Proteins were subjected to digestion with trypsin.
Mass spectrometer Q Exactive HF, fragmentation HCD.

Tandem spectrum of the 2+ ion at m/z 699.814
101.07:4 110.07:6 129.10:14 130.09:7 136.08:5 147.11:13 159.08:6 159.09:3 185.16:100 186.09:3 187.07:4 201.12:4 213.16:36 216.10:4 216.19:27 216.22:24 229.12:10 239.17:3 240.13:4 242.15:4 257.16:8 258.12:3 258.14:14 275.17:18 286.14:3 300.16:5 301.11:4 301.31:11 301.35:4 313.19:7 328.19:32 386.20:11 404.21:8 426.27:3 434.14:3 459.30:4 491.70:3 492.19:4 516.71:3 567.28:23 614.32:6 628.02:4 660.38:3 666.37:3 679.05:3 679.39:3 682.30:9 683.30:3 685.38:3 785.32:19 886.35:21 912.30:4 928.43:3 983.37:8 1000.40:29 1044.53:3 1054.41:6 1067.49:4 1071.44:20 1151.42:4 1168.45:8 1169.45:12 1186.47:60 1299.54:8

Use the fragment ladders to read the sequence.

The 2+ precursor ion, m/z 699.814, has neutral mass 1397.613 Da.

The y series is read from the C-terminus and starts from water plus a proton (19.018):
y1 147.11: +128.09 = K
y2 275.17: +128.06 = Q
y3 404.21: +129.04 = E
y4 567.28: +163.07 = Y
y5 682.30: +115.02 = D
y6 785.32: +103.02 = C
y7 886.35: +101.03 = T
y8 1000.40: +114.05 = N
y9 1071.44: +71.04 = A
y10 1186.47: +115.03 = D
y11 1299.54: +113.07 = L/I
Going from the last y ion to the whole peptide (MH+): 99.08 = V

b series (read from the N-terminus; start 1.007, a proton):
b2 213.16: +212.15 = perhaps L/I + V (order unknown)
b3 328.19: +115.03 = D

The assignment is VLDANTCDYEQK, and calculation gives its mass as 1397.613 Da. Note that the steps do not separate L from I.

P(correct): 99%
Labelled peaks:
- imm Q, 101.07
- y1-H2O, 129.10
- y1-NH3, 130.09
- imm Y, 136.08
- y1, 147.11
- internal-DA-CO, 159.08
- a2, 185.16
- internal-AN, 186.09
- internal-DA, 187.07
- internal-LD-CO, 201.12
- b2, 213.16
- internal-NT, 216.10
- internal-LD, 229.12
- y2-H2O, 257.16
- y2-NH3, 258.14
- y2, 275.17
- internal-LDA, 300.16
- internal-DAN, 301.11
- b3, 328.19
- y3-H2O, 386.20
- y3, 404.21
- internal-NTCD, 434.14
- y8-H2O 2+, 491.70
- y8-NH3 2+, 492.19
- y4, 567.28
- y5, 682.30
- y6, 785.32
- y7, 886.35
- y8-NH3, 983.37
- y8, 1000.40
- y9-NH3, 1054.41
- y9, 1071.44
- y10-H2O, 1168.45
- y10-NH3, 1169.45
- y10, 1186.47
- y11, 1299.54